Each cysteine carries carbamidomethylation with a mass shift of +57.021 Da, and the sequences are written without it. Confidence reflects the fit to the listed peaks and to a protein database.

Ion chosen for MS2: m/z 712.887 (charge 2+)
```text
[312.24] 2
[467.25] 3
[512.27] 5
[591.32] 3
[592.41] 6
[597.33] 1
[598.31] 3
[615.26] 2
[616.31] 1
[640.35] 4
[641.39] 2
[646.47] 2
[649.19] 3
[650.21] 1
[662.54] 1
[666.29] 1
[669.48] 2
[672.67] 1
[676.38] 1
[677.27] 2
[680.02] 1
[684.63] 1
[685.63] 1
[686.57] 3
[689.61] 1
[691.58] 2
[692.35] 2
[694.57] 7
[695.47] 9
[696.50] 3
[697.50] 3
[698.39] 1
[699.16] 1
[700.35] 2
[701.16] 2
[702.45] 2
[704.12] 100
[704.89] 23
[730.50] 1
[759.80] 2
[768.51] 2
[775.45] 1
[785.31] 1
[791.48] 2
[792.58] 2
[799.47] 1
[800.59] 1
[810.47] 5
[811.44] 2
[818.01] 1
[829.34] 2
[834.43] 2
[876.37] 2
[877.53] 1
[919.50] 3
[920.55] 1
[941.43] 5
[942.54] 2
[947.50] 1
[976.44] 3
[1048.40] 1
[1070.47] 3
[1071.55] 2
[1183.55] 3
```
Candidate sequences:
1) QLLEMVAQSLHR 0.99
Modified residues: none; Share of listed intensity explained: 56%
Ions assigned: 312.24 -> y2, 467.25 -> b4-NH3, 512.27 -> y4, 592.41 -> y10(2+), 598.31 -> b5-NH3, 615.26 -> b5, 640.35 -> y5, 641.39 -> y5 13C, 704.12 -> parent-H2O(2+), 810.47 -> y7, 811.44 -> y7 13C, 941.43 -> y8, 942.54 -> y8 13C, 1070.47 -> y9, 1071.55 -> y9 13C, 1183.55 -> y10

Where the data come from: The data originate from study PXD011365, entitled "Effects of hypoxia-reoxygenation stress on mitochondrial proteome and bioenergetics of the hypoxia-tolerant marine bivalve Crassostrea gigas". The material is from Magallana gigas. Sample details: material: gill mitochondria; extract: phosphoprotein-enriched mitochondrial proteins. The peptides come from proteins digested with trypsin. MS2 resolution: low (0.5 m/z tolerance).